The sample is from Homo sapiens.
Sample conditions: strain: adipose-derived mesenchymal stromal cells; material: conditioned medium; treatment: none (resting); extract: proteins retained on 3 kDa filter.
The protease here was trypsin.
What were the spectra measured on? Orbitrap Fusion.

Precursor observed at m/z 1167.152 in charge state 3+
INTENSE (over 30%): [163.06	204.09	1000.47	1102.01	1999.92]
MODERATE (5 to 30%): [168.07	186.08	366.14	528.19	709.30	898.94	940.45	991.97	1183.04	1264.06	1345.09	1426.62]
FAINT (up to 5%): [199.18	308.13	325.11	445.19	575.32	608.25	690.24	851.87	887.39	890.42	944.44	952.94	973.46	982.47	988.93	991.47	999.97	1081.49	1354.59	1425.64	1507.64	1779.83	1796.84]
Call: LLANYASQN[Glycan:HexNAc2Hex8]ITYHC[Carboxymethyl]K
Probability: 0.90
Modified residues: an N-glycan of composition HexNAc2Hex8 on N9 and carboxymethylation on C14
Calculated mass: 3498.4377 Da
Bond coverage: 5 of 14
Protein match: Collagen alpha-2(I) chain (COL1A2, P08123)
Protein's organism: Homo sapiens
Precursor neutral mass: 3498.434 Da
Order not shown by the fragments: L1-Y5, A6-I10, C14-K15
Ions assigned: {"168.07": "HexNAc-2H2O", "186.08": "HexNAc-H2O", "199.18": "a2", "204.09": "HexNAc", "308.13": "y2", "366.14": "HexHexNAc", "445.19": "y3", "528.19": "Hex2HexNAc", "575.32": "b5", "608.25": "y4", "709.30": "y5", "898.94": "Y0^2", "1000.47": "Y1^2", "1102.01": "Y2^2", "1183.04": "Y3^2", "1264.06": "Y4^2", "1345.09": "Y5^2", "1796.84": "Y0", "1999.92": "Y1"}